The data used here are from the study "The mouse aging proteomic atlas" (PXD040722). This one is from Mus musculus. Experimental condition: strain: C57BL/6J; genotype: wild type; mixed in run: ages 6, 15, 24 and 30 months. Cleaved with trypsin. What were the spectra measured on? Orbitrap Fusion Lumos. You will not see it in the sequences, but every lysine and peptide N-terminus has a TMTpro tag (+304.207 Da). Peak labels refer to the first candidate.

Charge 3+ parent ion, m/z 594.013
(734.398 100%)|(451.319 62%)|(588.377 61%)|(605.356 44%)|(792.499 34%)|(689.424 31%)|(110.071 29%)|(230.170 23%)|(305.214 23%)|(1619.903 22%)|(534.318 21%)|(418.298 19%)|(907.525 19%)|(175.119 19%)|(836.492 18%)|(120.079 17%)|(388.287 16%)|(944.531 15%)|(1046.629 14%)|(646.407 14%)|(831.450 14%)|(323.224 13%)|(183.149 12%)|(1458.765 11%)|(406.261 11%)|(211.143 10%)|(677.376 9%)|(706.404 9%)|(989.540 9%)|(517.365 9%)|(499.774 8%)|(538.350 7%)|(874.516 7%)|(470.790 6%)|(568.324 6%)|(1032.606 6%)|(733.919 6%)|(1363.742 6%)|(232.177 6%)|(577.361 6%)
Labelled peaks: 451.319 -> y1 | 588.377 -> y2 | 689.424 -> y3 | 836.492 -> y4 | 1046.629 -> y6 | 406.261 -> b1 | 534.318 -> b2 | 605.356 -> b3 | 734.398 -> b4 | 831.450 -> b5 | 944.531 -> b6 | 577.361 -> a3 | 706.404 -> a4 | 183.149 -> int. PL-28 | 211.143 -> int. PL | 110.071 -> Imm-H | 120.079 -> Imm-F | 305.214 -> cleaved tag
Putative IDs:
* TQAEPLFTHK 99%
PTMs: only the fixed ones
Chemical formula: C69[13C]14H132N16[15N]4O22
Monoisotopic mass: 1779.0176 Da
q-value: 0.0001
Measured neutral mass: 1779.017 Da
Order not fixed by the main ion series: none